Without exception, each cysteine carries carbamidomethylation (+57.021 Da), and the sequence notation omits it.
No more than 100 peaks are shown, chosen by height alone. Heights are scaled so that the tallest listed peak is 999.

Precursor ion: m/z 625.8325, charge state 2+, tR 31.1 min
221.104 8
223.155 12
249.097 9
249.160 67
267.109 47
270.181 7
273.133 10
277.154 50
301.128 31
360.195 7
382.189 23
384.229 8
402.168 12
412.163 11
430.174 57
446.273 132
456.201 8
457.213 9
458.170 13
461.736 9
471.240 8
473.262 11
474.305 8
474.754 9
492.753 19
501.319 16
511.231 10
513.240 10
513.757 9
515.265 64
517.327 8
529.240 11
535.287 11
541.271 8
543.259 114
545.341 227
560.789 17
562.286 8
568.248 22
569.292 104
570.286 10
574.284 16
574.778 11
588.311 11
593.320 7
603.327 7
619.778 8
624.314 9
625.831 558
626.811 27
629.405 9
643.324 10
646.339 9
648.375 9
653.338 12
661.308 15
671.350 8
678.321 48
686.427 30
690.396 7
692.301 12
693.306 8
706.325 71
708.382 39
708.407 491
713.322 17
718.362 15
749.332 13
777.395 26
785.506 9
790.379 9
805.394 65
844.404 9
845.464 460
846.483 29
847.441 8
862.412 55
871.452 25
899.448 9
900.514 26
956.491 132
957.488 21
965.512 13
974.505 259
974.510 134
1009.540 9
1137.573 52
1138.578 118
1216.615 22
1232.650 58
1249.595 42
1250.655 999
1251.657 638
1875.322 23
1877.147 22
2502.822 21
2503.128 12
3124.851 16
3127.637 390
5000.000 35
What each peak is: 446.273 y4, 545.341 y5, 708.407 y6, 845.464 y7, 974.505 y8, 1137.573 y9, 569.292 y9^2, 277.154 b2, 543.259 b4, 706.325 b5, 805.394 b6, 862.412 b7, 690.396 y6-H2O, 956.491 y8-H2O, 844.404 b7-H2O, 249.160 a2, 515.265 a4, 777.395 a6, 625.831 p^2, 1250.655 p, 249.097 internal-EH-H2O, 267.109 internal-EH, 270.181 internal-VGI, 273.133 internal-HY-CO, 301.128 internal-HY, 412.163 internal-YEH-H2O, 430.174 internal-YEH, 529.240 internal-EHYV, 957.488 y8-H2O M+1, 1251.657 p M+1
Potential peptides:
1. LYEHYVGITR (prob. 0.99)
Theoretical neutral mass: 1249.6455 Da
Intensity explained: 74%
Bond coverage: 7 of 9
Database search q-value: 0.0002

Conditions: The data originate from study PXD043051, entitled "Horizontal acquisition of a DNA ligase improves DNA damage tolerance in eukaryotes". The sample was taken from Adineta vaga. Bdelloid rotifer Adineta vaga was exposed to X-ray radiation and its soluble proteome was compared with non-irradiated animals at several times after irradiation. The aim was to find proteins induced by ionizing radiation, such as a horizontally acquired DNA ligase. Experimental condition: material: whole animal soluble protein extract. Protease for the digest: trypsin. Note that the instrument was timsTOF Pro.